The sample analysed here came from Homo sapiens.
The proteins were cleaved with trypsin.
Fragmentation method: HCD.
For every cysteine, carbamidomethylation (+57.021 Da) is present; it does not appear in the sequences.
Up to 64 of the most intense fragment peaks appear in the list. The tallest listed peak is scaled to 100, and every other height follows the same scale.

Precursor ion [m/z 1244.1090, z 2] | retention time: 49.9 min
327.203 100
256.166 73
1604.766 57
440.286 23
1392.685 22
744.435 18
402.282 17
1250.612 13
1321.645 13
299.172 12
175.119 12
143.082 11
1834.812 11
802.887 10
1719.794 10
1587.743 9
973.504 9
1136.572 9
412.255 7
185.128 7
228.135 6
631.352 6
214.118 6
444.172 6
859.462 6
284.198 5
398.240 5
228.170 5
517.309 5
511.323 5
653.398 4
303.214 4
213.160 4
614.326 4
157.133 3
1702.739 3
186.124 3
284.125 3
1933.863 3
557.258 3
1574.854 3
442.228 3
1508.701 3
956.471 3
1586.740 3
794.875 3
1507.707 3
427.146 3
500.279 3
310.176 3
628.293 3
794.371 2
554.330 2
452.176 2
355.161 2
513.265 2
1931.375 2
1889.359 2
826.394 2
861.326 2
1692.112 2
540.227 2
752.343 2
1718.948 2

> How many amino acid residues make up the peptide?
Length: 22 residues.

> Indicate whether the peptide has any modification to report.
Yes, the peptide carries carbamylation on the N-terminus.

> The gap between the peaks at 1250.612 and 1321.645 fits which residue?
The peaks are 71.033 apart, matching alanine (A) with residue mass 71.037.

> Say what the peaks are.
327.203 b3 | 256.166 b2 | 1604.766 y14 | 440.286 b4 | 1392.685 y12 | 744.435 y6 | 402.282 y3 | 1250.612 y10 | 1321.645 y11 | 299.172 int AIN | 175.119 y1 | 143.082 b1 | 1834.812 y16 | 802.887 y14++ | 1719.794 y15 | 1587.743 y14-NH3 | 973.504 y8 | 1136.572 y9 | 412.255 int IAIN | 185.128 int IA | 228.135 int IN | 631.352 y5 | 214.118 int NV | 444.172 int NVDD | 859.462 y7 | 398.240 int AINV | 228.170 a2 | 517.309 y4 | 653.398 b6 | 303.214 y2 | 614.326 y5-NH3 | 157.133 int IA-CO | 186.124 int NV-CO | 284.125 int PDA | 442.228 int INVD | 1508.701 y13 isotope | 956.471 y8-NH3 | 794.875 y14-NH3++ isotope | 1507.707 y13 | 500.279 y4-NH3 | 794.371 y14-NH3++ | 554.330 b5 | 355.161 int PDAA

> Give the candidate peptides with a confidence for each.
(+43.01)-VIAINVDDPDAANYNDINDVKR, firm

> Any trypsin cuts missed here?
Yes, 1: after K21.